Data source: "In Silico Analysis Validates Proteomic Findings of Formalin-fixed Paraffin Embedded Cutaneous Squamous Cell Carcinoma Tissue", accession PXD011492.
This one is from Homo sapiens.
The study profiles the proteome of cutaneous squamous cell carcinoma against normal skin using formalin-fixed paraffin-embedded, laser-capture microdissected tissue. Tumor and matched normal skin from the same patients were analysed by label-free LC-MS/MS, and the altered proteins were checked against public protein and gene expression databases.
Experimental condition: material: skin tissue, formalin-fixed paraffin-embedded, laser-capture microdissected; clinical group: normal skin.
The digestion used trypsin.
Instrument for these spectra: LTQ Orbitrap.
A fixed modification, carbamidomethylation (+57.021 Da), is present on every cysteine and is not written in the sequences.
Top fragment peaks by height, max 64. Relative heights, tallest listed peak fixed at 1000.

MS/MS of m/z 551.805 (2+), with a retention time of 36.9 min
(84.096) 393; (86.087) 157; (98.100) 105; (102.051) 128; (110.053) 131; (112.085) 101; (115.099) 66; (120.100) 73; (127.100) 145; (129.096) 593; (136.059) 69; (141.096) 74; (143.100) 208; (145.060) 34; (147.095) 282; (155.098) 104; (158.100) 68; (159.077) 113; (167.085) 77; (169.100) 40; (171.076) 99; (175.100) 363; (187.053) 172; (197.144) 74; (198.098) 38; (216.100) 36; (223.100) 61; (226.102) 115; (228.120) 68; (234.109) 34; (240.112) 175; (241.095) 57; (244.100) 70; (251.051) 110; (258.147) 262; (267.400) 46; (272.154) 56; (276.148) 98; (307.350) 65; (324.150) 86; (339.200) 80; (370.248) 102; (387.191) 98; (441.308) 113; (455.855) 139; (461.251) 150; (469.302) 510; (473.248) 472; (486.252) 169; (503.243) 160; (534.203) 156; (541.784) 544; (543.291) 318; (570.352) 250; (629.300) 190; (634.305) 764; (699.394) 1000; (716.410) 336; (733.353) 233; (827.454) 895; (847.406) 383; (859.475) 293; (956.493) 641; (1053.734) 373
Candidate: K(me)LNVTEQEK [90%]
Chemical formula: C47H83N13O17
Share of listed intensity explained: 38%
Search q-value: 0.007
Organism: Homo sapiens
Residues the ladder does not order: K1-L2
Ions assigned: 276.148: y2; 634.305: y5; 733.353: y6; 847.406: y7; 469.302: b4; 570.352: b5; 699.394: b6; 827.454: b7; 956.493: b8; 543.291: precursor-17^2+